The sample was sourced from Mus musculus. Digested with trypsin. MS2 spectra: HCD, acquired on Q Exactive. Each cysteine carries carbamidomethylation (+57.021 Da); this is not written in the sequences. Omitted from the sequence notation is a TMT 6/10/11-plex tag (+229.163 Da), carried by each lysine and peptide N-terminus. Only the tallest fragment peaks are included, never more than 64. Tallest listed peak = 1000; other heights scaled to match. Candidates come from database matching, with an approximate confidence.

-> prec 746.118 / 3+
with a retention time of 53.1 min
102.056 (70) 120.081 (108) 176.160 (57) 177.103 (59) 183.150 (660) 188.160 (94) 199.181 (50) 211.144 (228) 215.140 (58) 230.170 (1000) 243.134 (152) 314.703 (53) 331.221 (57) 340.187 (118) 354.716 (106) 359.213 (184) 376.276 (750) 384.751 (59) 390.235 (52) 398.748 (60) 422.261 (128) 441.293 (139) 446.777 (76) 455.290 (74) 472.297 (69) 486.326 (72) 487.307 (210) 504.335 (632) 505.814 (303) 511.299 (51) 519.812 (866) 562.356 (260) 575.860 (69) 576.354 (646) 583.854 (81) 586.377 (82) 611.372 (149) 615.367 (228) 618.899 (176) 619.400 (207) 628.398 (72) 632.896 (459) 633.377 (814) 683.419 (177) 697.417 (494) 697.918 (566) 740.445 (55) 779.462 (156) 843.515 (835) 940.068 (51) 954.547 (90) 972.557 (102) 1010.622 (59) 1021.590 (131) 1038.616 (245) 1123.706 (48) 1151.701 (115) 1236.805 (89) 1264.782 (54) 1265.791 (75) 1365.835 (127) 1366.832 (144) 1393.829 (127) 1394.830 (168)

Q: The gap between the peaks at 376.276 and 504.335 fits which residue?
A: The match is glutamine (Q): gap 128.059, residue mass 128.059.

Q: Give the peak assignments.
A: 376.276 (y1 +K), 504.335 (y2 +Q), 633.377 (y3 +E), 843.515 (y5 +PI), 422.261 (y5 2+), 972.557 (y6 +E), 359.213 (b1 +E), 472.297 (b2 +I), 628.398 (b3 +R), 314.703 (b3 2+), 398.748 (b5 2+ +PA), 455.290 (b6 2+ +L), 1038.616 (b7 +E), 519.812 (b7 2+), 1151.701 (b8 +L), 576.354 (b8 2+), 1264.782 (b9 +L), 632.896 (b9 2+), 1393.829 (b10 +E), 697.417 (b10 2+), 486.326 (y2-H2O), 487.307 (y2-NH3), 615.367 (y3-H2O), 954.547 (y6-H2O), 611.372 (b3-NH3), 354.716 (b4-NH3 2+), 779.462 (b5-NH3), 390.235 (b5-NH3 2+), 446.777 (b6-NH3 2+), 1021.590 (b7-NH3), 511.299 (b7-NH3 2+), 331.221 (a1), 1010.622 (a7), 1123.706 (a8), 1365.835 (a10), 740.445 (precursor-NH3 3+), 183.150 (internal-PI-CO), 211.144 (internal-PI), 215.140 (internal-LE-CO), 243.134 (internal-LE), 340.187 (internal-LEP), 102.056 (imm(E)), 230.170 (cleaved tag), 697.918 (b10 2+ isotope), 1265.791 (b9 isotope), 1366.832 (a10 isotope), 1394.830 (b10 isotope)

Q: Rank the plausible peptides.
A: EIRPALELLEPIEQK (very strong, 99%)

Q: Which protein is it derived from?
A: Rab GDP dissociation inhibitor beta (Gdi2, Q61598), residues 365 to 379.